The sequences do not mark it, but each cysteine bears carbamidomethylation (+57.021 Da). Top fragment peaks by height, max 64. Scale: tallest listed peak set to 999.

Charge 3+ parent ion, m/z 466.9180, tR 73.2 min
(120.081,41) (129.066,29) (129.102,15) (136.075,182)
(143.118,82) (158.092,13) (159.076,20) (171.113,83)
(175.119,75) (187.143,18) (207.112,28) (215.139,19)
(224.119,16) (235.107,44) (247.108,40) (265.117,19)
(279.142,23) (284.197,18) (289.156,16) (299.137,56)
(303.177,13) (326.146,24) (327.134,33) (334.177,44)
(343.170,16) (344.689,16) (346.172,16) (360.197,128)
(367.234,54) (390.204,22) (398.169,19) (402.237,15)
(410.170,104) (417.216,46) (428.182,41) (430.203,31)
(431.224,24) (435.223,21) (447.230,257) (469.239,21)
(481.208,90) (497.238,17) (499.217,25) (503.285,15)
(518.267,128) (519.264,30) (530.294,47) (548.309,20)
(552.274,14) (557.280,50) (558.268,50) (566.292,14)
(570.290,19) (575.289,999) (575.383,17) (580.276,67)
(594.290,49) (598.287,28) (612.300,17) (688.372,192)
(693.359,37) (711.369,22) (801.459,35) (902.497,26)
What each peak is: 129.07 -> internal-GA, 136.08 -> imm(Y), 143.12 -> a2, 158.09 -> y1-NH3, 159.08 -> internal-AS, 171.11 -> b2, 175.12 -> y1, 187.14 -> internal-TL-CO, 207.11 -> internal-AY-CO, 215.14 -> internal-TL, 224.12 -> y4 2+, 235.11 -> internal-AY, 247.11 -> internal-YT-H2O, 265.12 -> internal-YT, 279.14 -> y6-H2O 2+, 284.20 -> internal-LIG, 299.14 -> internal-YY-CO, 303.18 -> y2, 327.13 -> internal-YY, 334.18 -> b3, 343.17 -> y3-NH3, 344.69 -> y7 2+, 360.20 -> y3, 398.17 -> internal-AYY, 410.17 -> internal-YYT-H2O, 428.18 -> internal-YYT, 430.20 -> y4-NH3, 447.23 -> y4, 497.24 -> b4, 499.22 -> internal-AYYT, 518.27 -> y5, 557.28 -> y6-H2O, 558.27 -> y6-NH3, 570.29 -> a5, 575.29 -> y6, 580.28 -> b5-H2O, 598.29 -> b5, 688.37 -> y7, 693.36 -> b6-H2O, 711.37 -> b6, 801.46 -> y8, 902.50 -> y9
Peptide candidates:
1. VAYYTLIGASGQR (99%)
Mods: none | Chemical formula: C63H99N17O19 | Monoisotopic mass: 1397.7303 Da | Mass error: +1.3 ppm | Matched intensity: 83% | Cleavages seen: 11 of 12 | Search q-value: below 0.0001 | Neutral mass: 1397.732 Da | Specificity: one end was not made by the enzyme

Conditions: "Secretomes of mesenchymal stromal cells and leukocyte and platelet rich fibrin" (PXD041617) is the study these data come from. The sample analysed here came from Homo sapiens. The sample: material: L-PRF conditioned medium; extract: conditioned medium, 3 kDa ultrafiltration. Proteins were proteolysed with trypsin. The spectra come from LTQ Orbitrap Elite, and fragmentation was by HCD.